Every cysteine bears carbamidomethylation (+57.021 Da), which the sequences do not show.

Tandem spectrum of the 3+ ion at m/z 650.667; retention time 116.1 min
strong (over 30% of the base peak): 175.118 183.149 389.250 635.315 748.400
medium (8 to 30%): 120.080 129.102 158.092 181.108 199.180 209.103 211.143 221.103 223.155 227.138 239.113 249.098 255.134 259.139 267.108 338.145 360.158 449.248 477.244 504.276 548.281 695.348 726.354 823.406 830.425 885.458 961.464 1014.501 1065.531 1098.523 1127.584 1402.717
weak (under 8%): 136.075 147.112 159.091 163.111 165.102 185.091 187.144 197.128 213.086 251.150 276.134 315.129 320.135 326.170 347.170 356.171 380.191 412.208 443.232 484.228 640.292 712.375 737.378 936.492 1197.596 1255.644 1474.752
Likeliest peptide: [+26.0157]-ALEHAFQLEHIMDLTR [85%]; other [15%]
Modified residues: an acetaldehyde adduct on the N-terminus | Theoretical neutral mass: 1948.9829 Da | Cleavages seen: 12 of 15 | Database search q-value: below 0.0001 | Protein's organism: Homo sapiens | Neutral mass: 1948.979 Da | Stretches of unproven order: A1-L2, E3-H4, L14-T15
Marked peaks:
120.080 immonium F
158.092 y1-NH3
175.118 y1
181.108 HA-CO internal
183.149 a2
209.103 HA internal
211.143 b2
223.155 HI-CO internal
239.113 EH-CO internal
249.098 EH-H2O internal
251.150 HI internal
259.139 y2-NH3
267.108 EH internal
276.134 FQ internal
320.135 EHA-H2O internal
338.145 EHA internal
347.170 AFQ internal
356.171 HAF internal
360.158 IMD internal
380.191 LEH internal
389.250 y3
412.208 b7²⁺
443.232 y7²⁺
449.248 a4
477.244 b4
484.228 HAFQ internal
504.276 y4
548.281 b5
635.315 y5
695.348 b6
737.378 y12²⁺
748.400 y6
823.406 b7
885.458 y7
936.492 b8
1014.501 y8
1065.531 b9
1127.584 y9
1255.644 y10
1402.717 y11

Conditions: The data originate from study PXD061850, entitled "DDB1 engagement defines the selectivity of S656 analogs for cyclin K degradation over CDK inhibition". The origin of the sample is Homo sapiens. Sample details: strain: OCI-AML5; material: cells. Digest: trypsin. MS2 spectra: HCD, acquired on Q Exactive HF.